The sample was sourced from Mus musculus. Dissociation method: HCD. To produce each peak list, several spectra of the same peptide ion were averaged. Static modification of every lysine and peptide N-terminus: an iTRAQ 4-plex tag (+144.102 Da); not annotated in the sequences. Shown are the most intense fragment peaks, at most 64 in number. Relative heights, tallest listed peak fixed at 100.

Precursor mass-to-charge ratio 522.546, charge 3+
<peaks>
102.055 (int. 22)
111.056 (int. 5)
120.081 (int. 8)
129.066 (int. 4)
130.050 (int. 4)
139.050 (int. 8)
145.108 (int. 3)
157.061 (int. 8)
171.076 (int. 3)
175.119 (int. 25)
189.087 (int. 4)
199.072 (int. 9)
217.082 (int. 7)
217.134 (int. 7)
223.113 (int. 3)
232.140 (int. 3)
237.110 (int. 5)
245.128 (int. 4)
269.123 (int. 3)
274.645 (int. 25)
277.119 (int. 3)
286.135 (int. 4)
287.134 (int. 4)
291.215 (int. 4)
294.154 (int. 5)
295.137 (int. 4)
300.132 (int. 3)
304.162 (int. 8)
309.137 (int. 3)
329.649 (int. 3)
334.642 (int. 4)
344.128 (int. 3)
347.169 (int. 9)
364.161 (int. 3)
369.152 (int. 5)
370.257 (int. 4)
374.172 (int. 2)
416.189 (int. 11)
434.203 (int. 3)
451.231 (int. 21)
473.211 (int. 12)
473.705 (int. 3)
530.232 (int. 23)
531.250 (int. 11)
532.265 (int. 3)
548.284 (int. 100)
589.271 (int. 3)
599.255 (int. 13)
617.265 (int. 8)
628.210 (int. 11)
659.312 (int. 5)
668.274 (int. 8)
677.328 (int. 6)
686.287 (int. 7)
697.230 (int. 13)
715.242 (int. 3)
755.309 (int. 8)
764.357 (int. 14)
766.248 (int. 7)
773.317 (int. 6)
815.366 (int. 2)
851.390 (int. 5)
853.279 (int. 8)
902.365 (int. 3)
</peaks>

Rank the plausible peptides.
SDS[Phospho]GGSSSEPFER (high)

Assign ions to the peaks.
mz,ion
102.055,imm E
120.081,imm F
145.108,whole tag
175.119,y_1
189.087,int SE-CO
199.072,int SE-H2O
217.082,int SE
217.134,int PF-CO
232.140,b_1
245.128,int PF
274.645,y_4 2+
277.119,int FE
287.134,y_2-NH3
304.162,y_2
347.169,b_2
374.172,y_6-NH3 2+
416.189,b_3-H3PO4
434.203,y_3-NH3
451.231,y_3
473.211,b_4-H3PO4
530.232,b_5-H3PO4
548.284,y_4
617.265,b_6-H3PO4
628.210,b_5
659.312,y_5-H2O
677.328,y_5
697.230,b_6-H2O
715.242,b_6
764.357,y_6
851.390,y_7

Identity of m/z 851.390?
Identity of m/z 851.390: y_7 - the last 7 residues (SSEPFER), charge 1+.

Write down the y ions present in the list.
y1, y2, y3, y4, y5, y6 and y7.